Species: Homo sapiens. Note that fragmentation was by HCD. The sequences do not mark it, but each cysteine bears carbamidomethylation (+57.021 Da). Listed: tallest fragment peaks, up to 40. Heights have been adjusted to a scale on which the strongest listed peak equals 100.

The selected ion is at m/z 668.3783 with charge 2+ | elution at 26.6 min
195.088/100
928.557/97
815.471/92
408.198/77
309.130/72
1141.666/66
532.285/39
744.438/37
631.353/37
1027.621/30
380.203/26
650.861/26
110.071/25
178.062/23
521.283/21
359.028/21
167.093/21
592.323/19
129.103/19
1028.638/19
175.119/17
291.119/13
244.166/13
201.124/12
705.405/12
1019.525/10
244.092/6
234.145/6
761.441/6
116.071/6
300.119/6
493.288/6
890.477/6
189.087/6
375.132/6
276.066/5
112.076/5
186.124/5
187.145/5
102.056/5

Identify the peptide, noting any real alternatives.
{"GHNVIALVGGATAR": "99%"}

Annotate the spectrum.
- 110.071: H immonium
- 167.093: a2
- 175.119: y1
- 195.088: b2
- 291.119: b3-18
- 309.130: b3
- 380.203: a4
- 408.198: b4
- 493.288: a5
- 521.283: b5
- 532.285: y6
- 592.323: b6
- 631.353: y7
- 705.405: b7
- 744.438: y8
- 815.471: y9
- 928.557: y10
- 1027.621: y11
- 1141.666: y12

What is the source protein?
Tyrosine--tRNA ligase, mitochondrial (YARS2, Q9Y2Z4), residues 105 to 118.

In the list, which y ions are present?
y1, y6, y7, y8, y9, y10, y11 and y12.